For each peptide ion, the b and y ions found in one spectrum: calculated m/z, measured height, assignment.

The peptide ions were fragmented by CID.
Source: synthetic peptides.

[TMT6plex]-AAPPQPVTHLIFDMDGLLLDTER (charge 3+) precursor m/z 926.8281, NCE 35
301.207(5) b1
372.244(15) b2
373.706(2) y6++
405.209(16) y3
469.297(1) b3
516.272(1) y9++
520.236(14) y4
564.822(59) b9++
621.364(100) b10++
633.320(16) y5
677.906(82) b11++
694.409(49) b5
746.404(16) y6
751.440(28) b12++
791.461(8) b6
808.954(70) b13++
825.924(1) y14++
859.488(6) y7
874.474(14) b14++
890.530(28) b7
894.453(9) y15++
916.510(45) y8
931.987(5) b15++
944.977(3) y16++
960.498(16) b16++
991.577(27) b8
994.512(1) y17++
1017.040(28) b17++
1031.537(17) y9
1043.038(12) y18++
1073.582(38) b18++
1128.636(1) b9
1130.124(30) b19++
1155.594(6) y20++
1162.577(33) y10
1187.638(29) b20++
1204.120(4) y21++
1238.161(3) b21++
1239.639(4) y22++
1277.604(25) y11
1302.683(8) b22++
1354.804(2) b11
1424.673(52) y12
1537.757(40) y13
1650.841(10) y14
1787.900(2) y15
1888.947(2) y16

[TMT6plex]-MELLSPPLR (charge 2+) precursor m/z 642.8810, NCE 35
361.211(19) b1
385.256(3) y3
462.779(11) y8++
482.309(41) y4
490.253(58) b2
569.341(31) y5
603.337(46) b3
682.425(29) y6
716.421(53) b4
795.509(51) y7
803.453(100) b5
900.506(3) b6
924.551(36) y8
997.559(2) b7
1110.643(17) b8

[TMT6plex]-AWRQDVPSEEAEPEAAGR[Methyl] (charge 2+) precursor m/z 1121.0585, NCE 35
388.230(7) y4
487.287(2) b2
614.326(31) y6
643.388(6) b3
649.838(1) b9++
714.359(3) b10++
743.368(3) y7
771.446(3) b4
814.405(22) y8
877.919(2) y16++
886.473(100) b5
927.447(5) b14++
943.448(11) y9
962.966(2) b15++
970.958(2) y17++
985.542(21) b6
998.484(5) b16++
1026.995(5) b17++
1072.491(5) y10
1082.594(2) b7
1159.523(3) y11
1169.626(2) b8
1256.575(23) y12
1298.669(10) b9
1355.644(62) y13
1427.712(11) b10
1470.671(4) y14
1498.749(4) b11
1598.729(2) y15
1627.791(29) b12
1853.887(7) b14

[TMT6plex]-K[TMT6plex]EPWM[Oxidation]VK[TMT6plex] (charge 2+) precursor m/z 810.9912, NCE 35
376.276(33) y1
475.344(15) y2
500.305(5) b4++
517.781(2) y6++
573.823(10) b5++
587.428(41) b1
622.380(8) y3
623.357(12) b6++
716.471(100) b2
905.512(59) y5
999.603(15) b4
1034.554(18) y6
1146.638(10) b5
1245.707(20) b6

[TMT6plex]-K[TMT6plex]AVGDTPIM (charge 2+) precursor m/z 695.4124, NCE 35
360.195(5) y3
407.781(2) b4++
461.243(4) y4
465.295(100) b5++
515.818(21) b6++
564.345(16) b7++
587.428(3) b1
620.887(62) b8++
633.291(1) y6
658.465(3) b2
757.534(4) b3
814.555(1) b4
929.582(15) b5
1030.630(16) b6

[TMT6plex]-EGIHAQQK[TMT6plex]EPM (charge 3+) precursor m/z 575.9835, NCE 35
247.111(20) y2
333.692(60) b4++
369.211(27) b5++
416.234(7) b2
433.240(53) b6++
497.269(20) b7++
529.318(47) b3
530.787(17) y7++
599.316(7) y8++
666.377(43) b4
675.898(20) b8++
733.412(27) y4
737.414(20) b5
740.420(100) b9++
861.470(20) y5
865.473(3) b6
989.529(10) y6
1060.566(7) y7

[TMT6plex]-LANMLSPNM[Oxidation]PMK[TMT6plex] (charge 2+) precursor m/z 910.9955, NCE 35
343.254(17) b1
376.276(50) y1
528.334(17) b3
604.369(50) y3
659.375(33) b4
772.459(83) b5
859.491(100) b6
962.500(67) y6
1049.532(50) y7
1217.622(17) b9
1293.657(17) y9

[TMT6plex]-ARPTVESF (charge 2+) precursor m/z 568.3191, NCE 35
166.086(6) y1
253.118(14) y2
301.207(3) b1
328.208(5) b4++
377.742(9) b5++
382.161(2) y3
442.264(100) b6++
457.308(12) b2
481.229(2) y4
485.780(49) b7++
655.409(3) b4
679.330(7) y6
754.477(7) b5
835.431(3) y7
883.520(20) b6
970.552(7) b7

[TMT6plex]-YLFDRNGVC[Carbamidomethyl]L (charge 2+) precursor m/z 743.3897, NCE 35
292.133(12) y2
393.234(26) b1
462.761(12) b5++
506.318(22) b2
519.782(10) b6++
547.277(2) y9++
548.293(12) b7++
597.827(29) b8++
653.386(12) b3
677.842(100) b9++
718.366(98) y6
768.413(91) b4
833.393(12) y7
924.514(5) b5
980.462(29) y8
1093.546(36) y9
1095.578(3) b7
1194.647(10) b8

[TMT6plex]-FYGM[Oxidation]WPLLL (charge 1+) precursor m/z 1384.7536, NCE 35
455.323(1) y4
540.302(4) b2
597.323(6) b3
744.359(15) b4
930.438(40) b5
1008.522(2) y8
1027.491(14) b6
1140.575(42) b7
1253.659(100) b8

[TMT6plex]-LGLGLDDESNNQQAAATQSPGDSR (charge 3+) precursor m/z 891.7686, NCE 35
262.151(4) y2
343.254(7) b1
377.178(3) y3
400.276(3) b2
424.199(1) y8++
434.199(1) y4
459.717(1) y9++
513.360(11) b3
530.755(3) y11++
531.252(65) y5
570.381(3) b4
594.784(3) y12++
618.284(100) y6
658.813(3) y13++
683.465(7) b5
715.835(1) y14++
746.343(22) y7
772.856(6) y15++
798.492(22) b6
816.372(12) y16++
847.390(62) y8
880.893(35) y17++
913.519(37) b7
918.428(36) y9
938.407(1) y18++
989.465(25) y10
1042.562(19) b8
1052.462(1) y20++
1060.502(15) y11
1080.973(22) y21++
1129.594(10) b9
1166.026(4) y23++
1188.560(10) y12
1243.637(8) b10
1357.680(7) b11
1485.738(14) b12
1613.797(6) b13
1684.834(6) b14
1755.871(4) b15
1826.908(3) b16

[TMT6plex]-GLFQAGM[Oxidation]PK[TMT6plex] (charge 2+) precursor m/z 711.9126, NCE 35
287.192(11) b1
376.276(10) y1
400.276(28) b2
473.328(100) y2
547.344(32) b3
620.364(4) y3
675.403(39) b4
677.385(23) y4
746.440(38) b5
748.422(22) y5
803.461(24) b6
876.481(10) y6
950.497(44) b7
1023.549(16) y7
1047.549(2) b8
1136.634(3) y8